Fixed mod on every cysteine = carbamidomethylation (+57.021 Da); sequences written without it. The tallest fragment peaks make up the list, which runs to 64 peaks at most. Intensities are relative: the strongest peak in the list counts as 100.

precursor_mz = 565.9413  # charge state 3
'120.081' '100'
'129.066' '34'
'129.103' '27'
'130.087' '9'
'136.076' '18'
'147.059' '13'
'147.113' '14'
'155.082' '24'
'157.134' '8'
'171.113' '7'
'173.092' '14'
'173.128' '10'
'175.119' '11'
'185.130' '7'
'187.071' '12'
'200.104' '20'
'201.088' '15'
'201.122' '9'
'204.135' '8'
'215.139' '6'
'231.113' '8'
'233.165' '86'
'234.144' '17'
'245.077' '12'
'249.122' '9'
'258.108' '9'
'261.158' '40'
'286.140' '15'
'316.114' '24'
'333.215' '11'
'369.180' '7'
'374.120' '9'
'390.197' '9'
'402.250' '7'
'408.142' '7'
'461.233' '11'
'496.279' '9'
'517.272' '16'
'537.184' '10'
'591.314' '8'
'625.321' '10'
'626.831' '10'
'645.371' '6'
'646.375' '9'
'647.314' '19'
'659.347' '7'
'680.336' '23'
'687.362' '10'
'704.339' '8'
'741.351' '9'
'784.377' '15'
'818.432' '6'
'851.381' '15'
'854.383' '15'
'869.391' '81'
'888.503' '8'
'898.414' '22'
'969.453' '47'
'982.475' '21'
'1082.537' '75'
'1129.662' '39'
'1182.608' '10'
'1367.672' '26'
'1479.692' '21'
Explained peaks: [(147.113, "y1+ +K"), (204.135, "y2+ +G"), (261.158, "y3+ +G"), (390.197, "y4+ +E"), (461.233, "y5+ +A"), (647.314, "y6+ +W"), (784.377, "y7+ +H"), (898.414, "y8+ +N"), (969.453, "y9+ +A"), (1082.537, "y10+ +L"), (591.314, "y11++ +V"), (626.831, "y12++ +A"), (1367.672, "y13+ +D"), (129.066, "b2+ +AG"), (200.104, "b3+ +A"), (129.103, "y1-H2O+"), (130.087, "y1-NH3+"), (1479.692, "y14-NH3+"), (258.108, "internal GAE"), (286.140, "internal DAV"), (316.114, "internal AED")]
Match: AGAEDAVLANHWAEGGK
Confidence in the match: 99%
Alternatives: -
Order not shown by the fragments: A1-G2

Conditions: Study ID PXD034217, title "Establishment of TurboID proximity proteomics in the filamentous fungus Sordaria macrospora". This sample is of Sordaria macrospora origin. The sample: material: mycelium; medium: Sordaria Westergaard's medium with 50 nM biotin and 40 mg/L arginine; time: 4 days growth; treatment: biotin boost 10 µM, 30 min; extract: biotin affinity purification (Strep-Tactin). The proteins were cleaved with trypsin. Acquisition instrument: Q Exactive HF. Processing: isotope clusters collapsed and converted to charge 1; other peaks left as measured.